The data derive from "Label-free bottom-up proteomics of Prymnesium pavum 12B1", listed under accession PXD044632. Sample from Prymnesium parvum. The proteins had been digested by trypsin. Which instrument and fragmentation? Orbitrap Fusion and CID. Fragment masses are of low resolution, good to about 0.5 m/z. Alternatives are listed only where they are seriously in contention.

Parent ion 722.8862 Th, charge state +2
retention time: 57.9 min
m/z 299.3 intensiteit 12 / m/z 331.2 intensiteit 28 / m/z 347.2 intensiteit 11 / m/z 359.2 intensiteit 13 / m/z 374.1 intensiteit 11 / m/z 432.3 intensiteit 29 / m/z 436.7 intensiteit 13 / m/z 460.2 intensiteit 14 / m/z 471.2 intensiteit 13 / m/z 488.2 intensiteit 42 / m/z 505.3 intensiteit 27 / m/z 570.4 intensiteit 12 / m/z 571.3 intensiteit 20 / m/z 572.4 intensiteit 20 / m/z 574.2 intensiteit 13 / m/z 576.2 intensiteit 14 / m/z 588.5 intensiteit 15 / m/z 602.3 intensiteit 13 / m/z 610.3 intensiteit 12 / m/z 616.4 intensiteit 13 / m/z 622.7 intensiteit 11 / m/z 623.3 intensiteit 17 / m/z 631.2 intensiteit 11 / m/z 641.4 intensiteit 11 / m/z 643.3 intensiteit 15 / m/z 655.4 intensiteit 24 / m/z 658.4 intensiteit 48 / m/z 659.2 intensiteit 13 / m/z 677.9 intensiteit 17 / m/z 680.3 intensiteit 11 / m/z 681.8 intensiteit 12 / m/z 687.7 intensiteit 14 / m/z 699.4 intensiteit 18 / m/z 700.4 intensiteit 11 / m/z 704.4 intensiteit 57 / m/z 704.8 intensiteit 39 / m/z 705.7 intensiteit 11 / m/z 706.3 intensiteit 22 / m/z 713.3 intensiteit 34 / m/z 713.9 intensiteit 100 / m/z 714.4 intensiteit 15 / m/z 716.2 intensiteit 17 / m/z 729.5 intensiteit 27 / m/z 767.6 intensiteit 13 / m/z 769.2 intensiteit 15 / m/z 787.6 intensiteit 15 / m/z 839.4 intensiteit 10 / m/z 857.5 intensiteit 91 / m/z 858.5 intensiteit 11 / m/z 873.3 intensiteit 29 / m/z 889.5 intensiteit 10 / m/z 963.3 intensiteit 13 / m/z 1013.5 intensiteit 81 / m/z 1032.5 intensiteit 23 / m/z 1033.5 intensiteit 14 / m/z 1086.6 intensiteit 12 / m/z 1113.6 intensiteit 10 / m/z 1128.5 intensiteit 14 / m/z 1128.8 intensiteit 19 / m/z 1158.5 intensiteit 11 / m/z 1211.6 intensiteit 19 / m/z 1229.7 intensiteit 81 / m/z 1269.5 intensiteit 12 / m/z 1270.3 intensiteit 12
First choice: SKTDGVQAGIEALR
How sure: almost certain
Molecular formula: C60H105N19O22
Matched intensity: 51%
Bond coverage: 8 of 13
Source protein: PROP1-like PPR domain-containing protein (AB1Y20_016988, A0AB34I7K7)
Taxon: Prymnesium parvum
Order taken from the database: S1-K2, G5-V6, G9-I10, A12-R14
Ion assignments:
| m/z | ion |
|---|---|
| 359.2 | y3 |
| 488.2 | y4 |
| 658.4 | y6 |
| 729.5 | y7 |
| 857.5 | y8 |
| 1013.5 | y10 |
| 1128.8 | y11 |
| 1229.7 | y12 |
| 432.3 | b4 |
| 588.5 | b6 |
| 716.2 | b7 |
| 787.6 | b8 |
| 1086.6 | b11 |
| 641.4 | y6-NH3 |
| 1211.6 | y12-H2O |
| 299.3 | b3-H2O |
| 570.4 | b6-H2O |
| 571.3 | b6-NH3 |
| 699.4 | b7-NH3 |
| 471.2 | b5-H2O or y4-NH3 |
| 713.9 | p-H2O++ |
| 659.2 | y6 M+1 |
| 858.5 | y8 M+1 |